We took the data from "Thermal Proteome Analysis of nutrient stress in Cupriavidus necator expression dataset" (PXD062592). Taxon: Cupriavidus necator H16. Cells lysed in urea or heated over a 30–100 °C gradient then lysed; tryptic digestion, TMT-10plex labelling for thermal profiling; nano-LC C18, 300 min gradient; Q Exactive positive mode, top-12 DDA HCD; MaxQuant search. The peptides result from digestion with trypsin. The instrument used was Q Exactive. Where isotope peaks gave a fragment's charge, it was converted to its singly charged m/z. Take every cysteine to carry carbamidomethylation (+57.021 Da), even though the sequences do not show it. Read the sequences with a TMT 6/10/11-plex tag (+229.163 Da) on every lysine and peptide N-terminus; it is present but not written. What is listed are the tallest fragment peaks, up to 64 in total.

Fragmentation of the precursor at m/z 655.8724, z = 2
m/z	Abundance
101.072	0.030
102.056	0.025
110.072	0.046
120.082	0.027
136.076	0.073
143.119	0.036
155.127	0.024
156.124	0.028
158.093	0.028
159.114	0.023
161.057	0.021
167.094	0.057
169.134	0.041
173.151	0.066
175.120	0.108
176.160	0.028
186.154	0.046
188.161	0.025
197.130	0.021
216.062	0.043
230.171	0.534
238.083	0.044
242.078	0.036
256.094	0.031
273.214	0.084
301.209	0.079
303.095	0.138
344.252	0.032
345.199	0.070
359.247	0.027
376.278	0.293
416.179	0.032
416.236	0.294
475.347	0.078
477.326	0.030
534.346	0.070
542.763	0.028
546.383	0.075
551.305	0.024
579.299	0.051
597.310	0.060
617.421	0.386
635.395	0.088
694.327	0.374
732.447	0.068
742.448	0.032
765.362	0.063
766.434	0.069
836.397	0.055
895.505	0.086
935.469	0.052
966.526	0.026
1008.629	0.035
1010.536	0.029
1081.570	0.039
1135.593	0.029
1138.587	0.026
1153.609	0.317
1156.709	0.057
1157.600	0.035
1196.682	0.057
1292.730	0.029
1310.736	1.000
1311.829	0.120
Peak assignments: 376.278 y1 +K; 475.347 y2 +V; 546.383 y3 +A; 617.421 y4 +A; 732.447 y5 +D; 895.505 y6 +Y; 1010.536 y7 +D; 301.209 b1 +A; 416.236 b2 +D; 579.299 b3 +Y; 694.327 b4 +D; 765.362 b5 +A; 836.397 b6 +A; 935.469 b7 +V; 359.247 y1-NH3; 273.214 a1; 551.305 a3; 1310.736 parent; 136.076 imm(Y); 230.171 intact tag
Proposed peptide: ADYDAAVK
Confidence: almost certain, 99%
PTMs: only the fixed ones; Theoretical neutral mass: 1309.7284 Da; Intensity explained: 62%; Cleavages seen: 7 of 7; Taxon: Cupriavidus necator; Residues the ladder does not order: none